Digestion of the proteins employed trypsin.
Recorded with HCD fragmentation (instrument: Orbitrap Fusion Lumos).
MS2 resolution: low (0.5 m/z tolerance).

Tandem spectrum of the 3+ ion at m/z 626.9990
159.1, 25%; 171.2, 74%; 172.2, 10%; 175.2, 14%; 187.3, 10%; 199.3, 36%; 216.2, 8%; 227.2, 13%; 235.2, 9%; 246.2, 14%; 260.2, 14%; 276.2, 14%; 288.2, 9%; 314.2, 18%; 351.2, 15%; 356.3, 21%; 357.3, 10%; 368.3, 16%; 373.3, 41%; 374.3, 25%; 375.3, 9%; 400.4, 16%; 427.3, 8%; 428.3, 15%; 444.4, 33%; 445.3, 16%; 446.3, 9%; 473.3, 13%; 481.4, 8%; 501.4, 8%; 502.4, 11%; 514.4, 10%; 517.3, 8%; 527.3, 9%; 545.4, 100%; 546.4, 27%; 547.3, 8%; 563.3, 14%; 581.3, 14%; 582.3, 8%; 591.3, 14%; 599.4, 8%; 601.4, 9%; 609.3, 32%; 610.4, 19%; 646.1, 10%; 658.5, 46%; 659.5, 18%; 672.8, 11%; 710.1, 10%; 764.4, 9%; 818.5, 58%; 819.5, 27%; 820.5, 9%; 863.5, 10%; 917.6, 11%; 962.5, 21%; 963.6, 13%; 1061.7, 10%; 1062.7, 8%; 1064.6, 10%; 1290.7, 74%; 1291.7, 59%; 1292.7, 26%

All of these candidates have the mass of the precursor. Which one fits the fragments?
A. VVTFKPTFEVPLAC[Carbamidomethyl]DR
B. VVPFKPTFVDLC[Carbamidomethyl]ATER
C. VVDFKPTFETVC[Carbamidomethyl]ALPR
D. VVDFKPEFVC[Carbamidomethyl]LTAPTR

D, i.e. VVDFKPEFVC[Carbamidomethyl]LTAPTR. The number of matched b and y ions is 4 for A, 4 for B, 9 for C and 18 for D.

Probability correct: 0.99
Peak annotations: [(171.2, "a2"), (175.2, "y1"), (187.3, "y3++"), (199.3, "b2"), (276.2, "y2"), (314.2, "b3"), (356.3, "y3-NH3"), (373.3, "y3"), (427.3, "y4-NH3"), (444.4, "y4"), (545.4, "y5"), (546.4, "y5 M+1"), (646.1, "y11++"), (658.5, "y6"), (659.5, "y6 M+1"), (710.1, "y12++"), (818.5, "y7"), (819.5, "y7 M+1"), (917.6, "y8"), (962.5, "b8"), (963.6, "b8 M+1"), (1061.7, "b9"), (1062.7, "b9 M+1"), (1064.6, "y9"), (1290.7, "y11"), (1291.7, "y11 M+1")]